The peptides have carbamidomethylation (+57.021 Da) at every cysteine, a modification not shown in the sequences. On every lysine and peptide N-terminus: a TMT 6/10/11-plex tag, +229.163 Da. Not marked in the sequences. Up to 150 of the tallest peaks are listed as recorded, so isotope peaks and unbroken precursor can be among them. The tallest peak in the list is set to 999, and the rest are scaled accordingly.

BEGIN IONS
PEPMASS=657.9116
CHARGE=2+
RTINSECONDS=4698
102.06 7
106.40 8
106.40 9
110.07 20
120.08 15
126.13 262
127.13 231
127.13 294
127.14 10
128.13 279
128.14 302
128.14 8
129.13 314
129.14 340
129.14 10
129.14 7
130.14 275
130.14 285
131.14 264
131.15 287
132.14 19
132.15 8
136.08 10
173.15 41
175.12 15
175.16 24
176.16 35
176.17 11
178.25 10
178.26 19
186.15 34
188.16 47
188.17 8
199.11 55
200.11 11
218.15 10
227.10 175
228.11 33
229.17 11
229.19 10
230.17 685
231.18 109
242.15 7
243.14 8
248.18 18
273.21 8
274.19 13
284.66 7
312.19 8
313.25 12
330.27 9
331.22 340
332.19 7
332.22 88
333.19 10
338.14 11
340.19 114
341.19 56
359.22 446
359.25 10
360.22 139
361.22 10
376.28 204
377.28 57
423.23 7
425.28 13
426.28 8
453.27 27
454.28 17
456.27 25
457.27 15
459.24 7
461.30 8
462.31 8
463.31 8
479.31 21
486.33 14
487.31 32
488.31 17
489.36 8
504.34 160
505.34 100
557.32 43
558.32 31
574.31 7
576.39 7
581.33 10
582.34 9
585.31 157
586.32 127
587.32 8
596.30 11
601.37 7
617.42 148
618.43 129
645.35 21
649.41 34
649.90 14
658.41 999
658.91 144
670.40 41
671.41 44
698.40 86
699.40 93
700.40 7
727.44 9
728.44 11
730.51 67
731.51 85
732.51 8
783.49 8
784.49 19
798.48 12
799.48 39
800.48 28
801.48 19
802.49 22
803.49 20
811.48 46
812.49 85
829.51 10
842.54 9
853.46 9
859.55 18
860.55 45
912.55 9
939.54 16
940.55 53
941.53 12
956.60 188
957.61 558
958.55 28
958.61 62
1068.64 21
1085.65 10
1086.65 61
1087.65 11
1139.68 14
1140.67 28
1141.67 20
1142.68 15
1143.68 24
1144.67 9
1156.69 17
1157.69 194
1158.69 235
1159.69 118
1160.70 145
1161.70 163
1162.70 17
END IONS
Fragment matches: 376.28 y1 | 504.34 y2 | 617.42 y3 | 730.51 y4 | 859.55 y5 | 956.60 y6 | 359.22 b1 | 456.27 b2 | 585.31 b3 | 698.40 b4 | 811.48 b5 | 939.54 b6 | 359.25 y1-NH3 | 486.33 y2-H2O | 487.31 y2-NH3 | 331.22 a1 | 557.32 a3 | 670.40 a4 | 783.49 a5 | 340.19 internal PEI | 453.27 internal PEIL | 581.33 internal PEILQ | 102.06 E immonium | 230.17 tag ion | 126.13 reporter | 127.13 reporter | 127.13 reporter | 127.14 reporter | 128.13 reporter | 128.14 reporter | 128.14 reporter | 129.13 reporter | 129.14 reporter | 129.14 reporter | 129.14 reporter | 130.14 reporter | 130.14 reporter | 131.14 reporter | 131.15 reporter | 132.14 reporter 13C | 132.15 reporter 13C | 231.18 tag ion 13C | 332.22 a1 13C | 341.19 internal PEI 13C | 360.22 b1 13C | 361.22 b1 13C2 | 377.28 y1 13C | 454.28 internal PEIL 13C | 457.27 b2 13C | 488.31 y2-NH3 13C | 505.34 y2 13C | 558.32 a3 13C
Potential peptides: {"EPEILQK": "confident, 99%"}
Modified residues: only the fixed ones | Molecular formula: C54[13C]8H105N11[15N]2O17 | Calculated monoisotopic mass: 1313.7960 Da | Precursor error: +9.6 ppm | Bond coverage: 6 of 6 | From protein: Isoleucine--tRNA ligase (ileS, B8FT35) | Measured neutral mass: 1313.809 Da | Residues the ladder does not order: none

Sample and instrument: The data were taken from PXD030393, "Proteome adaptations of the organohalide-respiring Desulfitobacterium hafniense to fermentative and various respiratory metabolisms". The material is from Desulfitobacterium hafniense DCB-2. The sample: strain: DCB-2; material: cells; extract: OFF-Gel peptide fraction; fraction: 02. Digest: trypsin. The instrument was Orbitrap Fusion Lumos, and the fragmentation method was HCD.